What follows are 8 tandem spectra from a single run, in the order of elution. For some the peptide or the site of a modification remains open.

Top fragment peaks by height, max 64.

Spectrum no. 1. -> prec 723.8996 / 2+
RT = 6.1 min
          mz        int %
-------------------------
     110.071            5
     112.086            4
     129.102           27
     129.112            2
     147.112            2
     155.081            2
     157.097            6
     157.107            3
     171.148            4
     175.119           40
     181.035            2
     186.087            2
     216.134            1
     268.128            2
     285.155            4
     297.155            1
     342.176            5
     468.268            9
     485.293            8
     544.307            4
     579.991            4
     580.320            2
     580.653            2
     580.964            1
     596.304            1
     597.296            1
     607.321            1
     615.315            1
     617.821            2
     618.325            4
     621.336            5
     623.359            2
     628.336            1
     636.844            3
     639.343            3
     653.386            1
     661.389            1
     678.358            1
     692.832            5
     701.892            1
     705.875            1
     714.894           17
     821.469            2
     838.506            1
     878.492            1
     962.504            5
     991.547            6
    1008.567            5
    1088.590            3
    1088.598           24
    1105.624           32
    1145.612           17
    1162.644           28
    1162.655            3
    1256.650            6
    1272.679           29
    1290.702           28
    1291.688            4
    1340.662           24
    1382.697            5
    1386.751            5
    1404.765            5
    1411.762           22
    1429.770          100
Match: GVQGPP(+15.99)GPAGKPGRR
Probability correct: 75%
Assignments: y1 = 175.119 | y4 = 485.293 | y8 = 838.506 | y10 = 1008.567 | y11 = 1105.624 | y12 = 1162.644 | y13 = 1290.702 | b2 = 157.097 | b3 = 285.155 | b4 = 342.176 | b11 = 962.504 | b14 = 1272.679 | b14^2+ = 636.844 | y1-18 = 157.107 | y4-17 = 468.268 | y6-17 = 653.386 | y8-17 = 821.469 | y9-17 = 878.492 | y10-17 = 991.547 | y11-17 = 1088.598 | y12-17 = 1145.612 | b3-17 = 268.128 | b14-17^2+ = 628.336 | a2 = 129.102 | precursor-18^2+ = 714.894 | int. GP = 155.081 | int. QG = 186.087 | imm(R-17) = 112.086 | imm(R) = 129.112

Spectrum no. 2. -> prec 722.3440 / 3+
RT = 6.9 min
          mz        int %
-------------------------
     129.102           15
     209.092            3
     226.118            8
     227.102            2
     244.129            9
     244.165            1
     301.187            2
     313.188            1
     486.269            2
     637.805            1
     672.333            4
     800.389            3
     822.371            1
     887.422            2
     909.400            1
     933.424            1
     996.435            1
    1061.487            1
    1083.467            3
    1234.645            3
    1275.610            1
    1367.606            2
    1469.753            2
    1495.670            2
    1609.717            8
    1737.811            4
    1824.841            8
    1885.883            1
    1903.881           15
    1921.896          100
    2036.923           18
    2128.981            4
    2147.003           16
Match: KDPSKNQGGGLSSSGAGEGQGPK with a sodium ion in place of a proton (+21.982 Da); the site is not settled
Probability correct: 90%
Assignments: y2 = 244.165 | y3 = 301.187 | y5 = 486.269 | y9 = 822.371 | y10 = 909.400 | y11 = 996.435 | y12 = 1083.467 | y16 = 1367.606 | y17 = 1495.670 | y18 = 1609.717 | y19 = 1737.811 | y20 = 1824.841 | y22 = 2036.923 | b2 = 244.129 | b14^2+ = 672.333 | y1-18 = 129.102 | b2-18 = 226.118 | b2-17 = 227.102 | a3 = 313.188

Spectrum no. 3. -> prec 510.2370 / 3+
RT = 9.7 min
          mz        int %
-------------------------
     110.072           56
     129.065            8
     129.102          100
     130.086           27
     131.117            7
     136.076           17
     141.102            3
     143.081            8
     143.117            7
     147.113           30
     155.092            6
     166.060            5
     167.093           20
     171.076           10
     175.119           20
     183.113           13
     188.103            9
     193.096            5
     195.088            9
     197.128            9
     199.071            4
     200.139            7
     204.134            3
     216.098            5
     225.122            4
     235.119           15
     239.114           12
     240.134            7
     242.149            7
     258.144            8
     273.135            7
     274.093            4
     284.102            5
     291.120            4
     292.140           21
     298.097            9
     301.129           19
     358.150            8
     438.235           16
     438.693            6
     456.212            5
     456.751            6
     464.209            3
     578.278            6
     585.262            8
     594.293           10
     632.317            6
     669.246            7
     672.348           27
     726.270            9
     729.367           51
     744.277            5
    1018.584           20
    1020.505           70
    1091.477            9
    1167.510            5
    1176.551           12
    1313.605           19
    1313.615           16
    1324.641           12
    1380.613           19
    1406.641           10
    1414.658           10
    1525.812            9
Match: NTHC(+57.02)SSLPH(+57.02)YQK
Probability correct: 75%
Assignments: y1 = 147.113 | y3 = 438.235 | y4 = 632.317 | y5 = 729.367 | y9 = 1176.551 | y10 = 1313.605 | y11 = 1414.658 | b2 = 216.098 | b9 = 1091.477 | y1-18 = 129.102 | y1-17 = 130.086 | y2-17 = 258.144 | b2-17 = 199.071 | b6-18 = 669.246 | a2 = 188.103 | imm(H) = 110.072 | imm(Y) = 136.076

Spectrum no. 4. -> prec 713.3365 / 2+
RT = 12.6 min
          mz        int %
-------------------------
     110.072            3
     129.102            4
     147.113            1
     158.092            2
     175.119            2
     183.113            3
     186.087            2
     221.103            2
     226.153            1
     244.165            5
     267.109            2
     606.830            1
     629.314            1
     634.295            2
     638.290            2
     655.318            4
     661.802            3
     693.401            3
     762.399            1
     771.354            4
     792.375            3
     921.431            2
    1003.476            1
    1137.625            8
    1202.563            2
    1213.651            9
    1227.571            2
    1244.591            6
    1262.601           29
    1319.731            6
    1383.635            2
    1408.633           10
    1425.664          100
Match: (+57.02)-GAYREHPYGRY
Probability correct: 35%
Assignments: y5 = 655.318 | y6 = 792.375 | b2 = 186.087 | b5 = 634.295 | b6 = 771.354 | b10 = 1244.591 | y5-17 = 638.290 | b10-17 = 1227.571 | a2 = 158.092 | precursor = 1425.664 | imm(H) = 110.072

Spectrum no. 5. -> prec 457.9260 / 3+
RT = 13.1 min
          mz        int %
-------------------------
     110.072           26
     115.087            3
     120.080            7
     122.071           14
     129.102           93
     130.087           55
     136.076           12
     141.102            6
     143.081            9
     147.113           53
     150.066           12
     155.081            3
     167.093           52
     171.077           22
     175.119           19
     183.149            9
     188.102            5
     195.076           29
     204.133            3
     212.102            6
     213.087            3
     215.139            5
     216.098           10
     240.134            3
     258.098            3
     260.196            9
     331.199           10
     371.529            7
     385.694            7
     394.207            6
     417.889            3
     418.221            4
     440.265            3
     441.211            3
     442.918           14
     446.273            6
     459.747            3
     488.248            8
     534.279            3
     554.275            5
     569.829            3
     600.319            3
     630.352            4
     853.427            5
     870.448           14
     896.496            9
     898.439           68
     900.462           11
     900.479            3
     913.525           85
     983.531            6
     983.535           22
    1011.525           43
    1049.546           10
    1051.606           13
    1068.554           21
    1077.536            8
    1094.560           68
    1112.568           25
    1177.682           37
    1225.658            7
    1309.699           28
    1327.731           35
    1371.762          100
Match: HH(+57.02)RPGQQITLK
Probability correct: 30%
Close rivals: H(+57.02)HRPGQQITLK 25%; (+57.02)-HHRPGQQITLK 15%
Assignments (top candidate): y1 = 147.113 | y2 = 260.196 | b3 = 488.248 | b6^2+ = 385.694 | b7 = 898.439 | b8 = 1011.525 | b9 = 1112.568 | b10 = 1225.658 | y1-18 = 129.102 | y1-17 = 130.087 | b7-17^2+ = 441.211 | b9-18 = 1094.560 | a7 = 870.448 | a8 = 983.531 | precursor = 1371.762 | imm(H) = 110.072

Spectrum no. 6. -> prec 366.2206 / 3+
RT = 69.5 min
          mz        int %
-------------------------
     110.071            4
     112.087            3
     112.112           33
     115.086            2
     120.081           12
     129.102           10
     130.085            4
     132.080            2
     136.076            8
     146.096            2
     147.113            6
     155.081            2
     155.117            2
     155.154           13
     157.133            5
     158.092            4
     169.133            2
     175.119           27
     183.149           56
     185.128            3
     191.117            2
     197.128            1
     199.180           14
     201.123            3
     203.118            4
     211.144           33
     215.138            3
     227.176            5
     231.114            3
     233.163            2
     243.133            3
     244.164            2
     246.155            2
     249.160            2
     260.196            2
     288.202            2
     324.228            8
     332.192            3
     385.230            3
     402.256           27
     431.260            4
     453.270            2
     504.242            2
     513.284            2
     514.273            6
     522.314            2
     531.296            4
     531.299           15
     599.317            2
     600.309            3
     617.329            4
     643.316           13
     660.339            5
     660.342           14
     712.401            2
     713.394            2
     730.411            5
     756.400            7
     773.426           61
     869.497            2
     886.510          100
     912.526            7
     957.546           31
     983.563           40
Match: (+26.02)-IALLEEARR
Probability correct: 80%
Assignments: y1 = 175.119 | y3 = 402.256 | y4 = 531.299 | y5 = 660.342 | y6 = 773.426 | y7 = 886.510 | y8 = 957.546 | b2 = 211.144 | b3 = 324.228 | y1-17 = 158.092 | y3-17 = 385.230 | y4-18 = 513.284 | y4-17 = 514.273 | y5-17 = 643.316 | y6-17 = 756.400 | a1 = 112.112 | a2 = 183.149 | int. AL-28 = 157.133 | int. AL = 185.128 | int. LL-28 = 199.180 | int. LE-28 = 215.138 | int. LL = 227.176 | int. LE = 243.133 | imm(R-17) = 112.087

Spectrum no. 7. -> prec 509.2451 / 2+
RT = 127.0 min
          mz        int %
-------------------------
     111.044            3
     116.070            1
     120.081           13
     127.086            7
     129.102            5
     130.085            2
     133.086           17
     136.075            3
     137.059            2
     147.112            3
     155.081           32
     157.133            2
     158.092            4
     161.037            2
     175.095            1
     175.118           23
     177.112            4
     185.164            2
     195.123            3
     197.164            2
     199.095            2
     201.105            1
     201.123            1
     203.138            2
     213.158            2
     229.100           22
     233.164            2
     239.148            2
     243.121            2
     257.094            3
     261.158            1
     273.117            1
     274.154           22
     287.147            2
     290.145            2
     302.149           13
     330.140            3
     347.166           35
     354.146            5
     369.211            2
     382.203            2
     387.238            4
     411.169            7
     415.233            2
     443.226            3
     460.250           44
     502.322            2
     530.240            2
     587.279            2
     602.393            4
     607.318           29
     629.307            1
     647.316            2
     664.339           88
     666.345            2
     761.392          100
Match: C(+39.99)LPGFLGDR
Probability correct: 75%
Assignments: y1 = 175.118 | y2 = 290.145 | y3 = 347.166 | y4 = 460.250 | y5 = 607.318 | y6 = 664.339 | y7 = 761.392 | b2 = 257.094 | b3 = 354.146 | b4 = 411.169 | y1-17 = 158.092 | y2-17 = 273.117 | y3-17 = 330.140 | y4-17 = 443.226 | y6-17 = 647.316 | a2 = 229.100 | int. PG-28 = 127.086 | int. PG = 155.081 | int. FL-28 = 233.164 | int. FL = 261.158 | int. PGF = 302.149 | int. LPGF = 415.233 | int. PGFLGD = 587.279 | imm(F) = 120.081

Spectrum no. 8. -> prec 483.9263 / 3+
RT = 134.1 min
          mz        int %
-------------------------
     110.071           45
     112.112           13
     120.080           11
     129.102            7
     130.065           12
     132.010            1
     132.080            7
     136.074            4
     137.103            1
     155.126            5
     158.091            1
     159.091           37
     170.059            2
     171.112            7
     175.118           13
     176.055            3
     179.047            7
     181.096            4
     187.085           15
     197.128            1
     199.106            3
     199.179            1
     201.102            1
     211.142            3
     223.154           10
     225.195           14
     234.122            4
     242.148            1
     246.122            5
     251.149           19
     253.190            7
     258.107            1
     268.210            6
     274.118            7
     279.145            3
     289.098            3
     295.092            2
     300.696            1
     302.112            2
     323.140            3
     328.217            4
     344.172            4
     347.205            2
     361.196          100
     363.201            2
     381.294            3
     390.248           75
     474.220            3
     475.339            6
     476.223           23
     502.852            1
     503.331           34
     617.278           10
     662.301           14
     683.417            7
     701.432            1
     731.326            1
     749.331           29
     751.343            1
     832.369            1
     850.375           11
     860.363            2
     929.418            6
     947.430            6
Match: (+26.02)-ILHLPTSWDWR
Probability correct: 90%
Assignments: y1 = 175.118 | y2 = 361.196 | y3 = 476.223 | y4 = 662.301 | y5 = 749.331 | y6 = 850.375 | y7 = 947.430 | y7^2+ = 474.220 | b2 = 253.190 | b3 = 390.248 | b4 = 503.331 | b5^2+ = 300.696 | b6 = 701.432 | y1-17 = 158.091 | y2-17 = 344.172 | y4-17^2+ = 323.140 | y5-18 = 731.326 | y6-18 = 832.369 | y7-18 = 929.418 | b6-18 = 683.417 | a1 = 112.112 | a2 = 225.195 | a4 = 475.339 | int. PT-28 = 171.112 | int. PT-18 = 181.096 | int. PT = 199.106 | int. LP = 211.142 | int. LH-28 = 223.154 | int. SW-28 = 246.122 | int. LH = 251.149 | int. SW = 274.118 | int. WD = 302.112 | imm(H) = 110.071 | imm(W) = 159.091

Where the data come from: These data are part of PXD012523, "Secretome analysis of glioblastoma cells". The specimen is from Homo sapiens. Recorded for this sample: strain: LN308 glioblastoma cell line; material: conditioned medium (secretome); medium: serum-free DMEM; extract: ethanol-precipitated proteins, tryptic digest. Digestion protease: trypsin. These spectra were measured on Q Exactive.